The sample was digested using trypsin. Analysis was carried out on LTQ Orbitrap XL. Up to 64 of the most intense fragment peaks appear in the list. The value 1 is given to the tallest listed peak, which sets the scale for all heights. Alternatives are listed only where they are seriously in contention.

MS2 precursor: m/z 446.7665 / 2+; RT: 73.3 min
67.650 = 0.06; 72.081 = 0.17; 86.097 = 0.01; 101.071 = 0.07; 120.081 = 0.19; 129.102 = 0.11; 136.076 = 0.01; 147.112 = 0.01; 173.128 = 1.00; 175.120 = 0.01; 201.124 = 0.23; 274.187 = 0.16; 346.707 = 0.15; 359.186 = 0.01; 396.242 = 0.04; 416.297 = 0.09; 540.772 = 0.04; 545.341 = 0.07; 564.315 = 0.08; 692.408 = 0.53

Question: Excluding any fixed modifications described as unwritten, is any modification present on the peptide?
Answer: No modifications to list.

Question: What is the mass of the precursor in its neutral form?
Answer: 891.518 Da, from (m/z − 1.00728) × 2.

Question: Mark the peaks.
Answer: 173.128: a2; 692.408: y5; 201.124: b2; 120.081: F immonium; 72.081: V immonium; 346.707: y5(2+); 129.102: y1-H2O; 416.297: y3; 545.341: y4; 396.242: y6(2+); 86.097: L/I immonium; 147.112: y1

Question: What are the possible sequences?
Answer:
* TVFELRK (confident, 98%)

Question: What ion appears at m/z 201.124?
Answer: That peak, m/z 201.124, is b2: the first 2 residues (TV), charge 1+.

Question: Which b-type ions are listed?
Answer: b2.

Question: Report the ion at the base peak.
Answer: The ion a2 gives the peak at m/z 173.128; it corresponds to the first 2 residues (TV), charge 1+, minus CO.